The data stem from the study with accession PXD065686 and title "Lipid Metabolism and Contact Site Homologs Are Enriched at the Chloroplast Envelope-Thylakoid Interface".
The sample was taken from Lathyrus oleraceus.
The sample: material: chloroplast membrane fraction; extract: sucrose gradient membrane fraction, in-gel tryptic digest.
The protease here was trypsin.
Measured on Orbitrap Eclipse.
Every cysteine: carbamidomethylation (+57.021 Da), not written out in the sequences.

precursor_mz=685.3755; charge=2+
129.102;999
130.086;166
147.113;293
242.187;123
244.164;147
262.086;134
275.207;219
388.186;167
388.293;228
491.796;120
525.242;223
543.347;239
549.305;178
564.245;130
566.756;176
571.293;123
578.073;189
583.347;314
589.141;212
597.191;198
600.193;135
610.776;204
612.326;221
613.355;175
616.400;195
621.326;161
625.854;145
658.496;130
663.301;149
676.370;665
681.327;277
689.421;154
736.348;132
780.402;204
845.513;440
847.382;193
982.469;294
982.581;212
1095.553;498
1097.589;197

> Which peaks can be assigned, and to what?
147.113,y1
275.207,y2
388.293,y3
689.421,y6
845.513,y8
982.581,y9
491.796,y9++
1097.589,y10
549.305,y10++
613.355,y11++
388.186,b4
525.242,b5
681.327,b7
780.402,b8
982.469,b10
1095.553,b11
612.326,b12++
129.102,y1-H2O
130.086,y1-NH3
564.245,b6-H2O
676.370,prec-H2O++
242.187,internal LK

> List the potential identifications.
GSKDHGVVSDLKK (prob. 99%)

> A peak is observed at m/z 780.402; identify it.
m/z 780.402 = b8; the first 8 residues (GSKDHGVV), charge 1+.

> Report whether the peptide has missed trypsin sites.
2: after K3 and K12.